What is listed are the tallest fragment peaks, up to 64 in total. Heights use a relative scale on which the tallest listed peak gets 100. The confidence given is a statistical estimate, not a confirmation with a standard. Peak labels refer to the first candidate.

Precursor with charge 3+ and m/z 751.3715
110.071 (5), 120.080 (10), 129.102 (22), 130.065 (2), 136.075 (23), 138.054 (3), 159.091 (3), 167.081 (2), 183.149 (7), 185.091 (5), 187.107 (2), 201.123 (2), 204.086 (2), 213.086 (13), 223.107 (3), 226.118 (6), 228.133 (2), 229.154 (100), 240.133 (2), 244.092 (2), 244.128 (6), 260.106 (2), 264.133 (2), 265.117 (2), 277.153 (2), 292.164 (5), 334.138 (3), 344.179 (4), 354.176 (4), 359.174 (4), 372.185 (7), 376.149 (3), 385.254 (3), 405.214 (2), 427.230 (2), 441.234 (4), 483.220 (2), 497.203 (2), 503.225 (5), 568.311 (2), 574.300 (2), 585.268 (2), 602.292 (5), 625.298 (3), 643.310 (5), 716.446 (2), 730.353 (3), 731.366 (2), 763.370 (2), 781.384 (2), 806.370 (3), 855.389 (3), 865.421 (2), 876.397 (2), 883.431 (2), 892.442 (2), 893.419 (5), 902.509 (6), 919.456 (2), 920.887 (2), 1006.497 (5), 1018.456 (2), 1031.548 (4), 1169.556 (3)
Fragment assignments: 229.15: y2, 344.18: y3, 441.23: y4, 244.13: b2, 372.19: b3, 503.23: b4, 602.29: b5, 730.35: b6, 893.42: b7, 1006.50: b8, 1169.56: b9, 781.38: b12++, 226.12: b2-H2O, 354.18: b3-H2O, 585.27: b5-NH3, 876.40: b7-NH3, 574.30: a5, 865.42: a7, 185.09: PD-CO internal, 213.09: PD internal, 228.13: VQ internal, 260.11: QM internal, 265.12: YT internal, 277.15: YI internal, 292.16: YK internal, 359.17: QMV internal, 376.15: YPD internal, 405.21: QYI internal, 568.31: YIYK internal, 136.08: immonium Y
Hits:
  DKQMVQYIYKYTSYPDPI (confidence 0.99)
PTMs: none
Chemical formula: C105H154N22O31S
Explained intensity: 67%
Bond coverage: 12 of 17
Species: Homo sapiens
Measured neutral mass: 2251.093 Da
Residues the ladder does not order: D1-K2, K10-T12, S13-Y14, P17-I18
Looks chimeric with: GADDLEGEAFLPLR (2+), giving 244.09: b3, 385.25: y3, 716.45: y6, 902.51: y8, 1031.55: y9

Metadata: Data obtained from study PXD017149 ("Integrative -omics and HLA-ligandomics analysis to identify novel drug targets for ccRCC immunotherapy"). The sample comes from Homo sapiens. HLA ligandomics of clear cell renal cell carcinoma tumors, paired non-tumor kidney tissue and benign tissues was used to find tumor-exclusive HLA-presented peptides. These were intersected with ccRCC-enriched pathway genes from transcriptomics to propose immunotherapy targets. Recorded for this sample: material: tumor tissue; clinical group: clear cell renal cell carcinoma; extract: HLA class II peptides (Tü39 and L243 immunoprecipitation). The analysis was done without digesting the sample with a protease. Fragmentation was carried out by HCD, with LTQ Orbitrap as the instrument.